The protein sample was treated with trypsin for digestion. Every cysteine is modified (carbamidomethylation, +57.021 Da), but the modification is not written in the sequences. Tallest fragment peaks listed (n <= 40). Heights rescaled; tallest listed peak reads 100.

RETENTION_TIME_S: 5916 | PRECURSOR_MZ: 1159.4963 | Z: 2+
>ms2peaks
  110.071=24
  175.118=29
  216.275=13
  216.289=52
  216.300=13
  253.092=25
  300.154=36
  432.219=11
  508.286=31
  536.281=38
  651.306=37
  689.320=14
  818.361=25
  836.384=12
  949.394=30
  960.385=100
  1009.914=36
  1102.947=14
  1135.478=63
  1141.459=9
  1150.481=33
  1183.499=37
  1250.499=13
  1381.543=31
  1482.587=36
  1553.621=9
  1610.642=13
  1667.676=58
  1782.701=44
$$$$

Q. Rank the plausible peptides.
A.
1. IGEVHDGGATMDWMEQEQER (prob. 0.99)

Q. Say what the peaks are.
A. y1+ (175.118), y3+ (432.219), y5+ (689.320), y6+ (818.361), y7+ (949.394), y8+ (1135.478), y9+ (1250.499), y10+ (1381.543), y11+ (1482.587), y12+ (1553.621), y13+ (1610.642), y14+ (1667.676), y15+ (1782.701), y16++ (960.385), y17++ (1009.914), y19++ (1102.947), b3+ (300.154), b5+ (536.281), b6+ (651.306), b9+ (836.384), b12+ (1183.499), a5+ (508.286), parent-H2O++ (1150.481), internal HD (253.092), imm H (110.071)

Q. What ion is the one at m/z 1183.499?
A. What appears at m/z 1183.499 is b12+, namely the first 12 residues (IGEVHDGGATMD), charge 1+.